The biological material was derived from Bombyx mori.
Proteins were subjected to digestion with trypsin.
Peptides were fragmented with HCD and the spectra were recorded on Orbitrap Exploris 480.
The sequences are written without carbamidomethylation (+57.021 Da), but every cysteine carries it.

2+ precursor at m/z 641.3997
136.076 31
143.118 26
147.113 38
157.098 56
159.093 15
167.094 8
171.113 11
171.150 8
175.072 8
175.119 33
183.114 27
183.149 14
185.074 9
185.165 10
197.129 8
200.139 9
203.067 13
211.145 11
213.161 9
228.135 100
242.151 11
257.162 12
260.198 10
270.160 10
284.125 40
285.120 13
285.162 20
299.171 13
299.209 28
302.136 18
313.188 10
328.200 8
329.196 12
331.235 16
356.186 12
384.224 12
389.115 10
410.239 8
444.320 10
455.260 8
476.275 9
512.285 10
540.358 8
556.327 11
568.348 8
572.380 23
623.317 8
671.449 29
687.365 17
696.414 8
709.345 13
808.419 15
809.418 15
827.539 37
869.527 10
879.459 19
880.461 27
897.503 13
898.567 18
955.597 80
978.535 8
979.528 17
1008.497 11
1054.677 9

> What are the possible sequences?
VGAVGAGVVGAIALK, near certain

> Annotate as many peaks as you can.
143.118 -> AV-28 internal, 147.113 -> y1, 157.098 -> b2, 171.113 -> AV internal, 200.139 -> a3, 228.135 -> b3, 242.151 -> GAI internal, 260.198 -> y2, 299.171 -> AVGA internal, 313.188 -> GVVG internal, 331.235 -> y3, 384.224 -> b5, 444.320 -> y4, 455.260 -> b6, 512.285 -> b7, 572.380 -> y6, 671.449 -> y7, 827.539 -> y9, 898.567 -> y10, 955.597 -> y11

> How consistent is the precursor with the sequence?
The calculated m/z is 641.3981, so the error is +2.5 ppm.

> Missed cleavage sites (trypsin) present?
Missed sites: 0.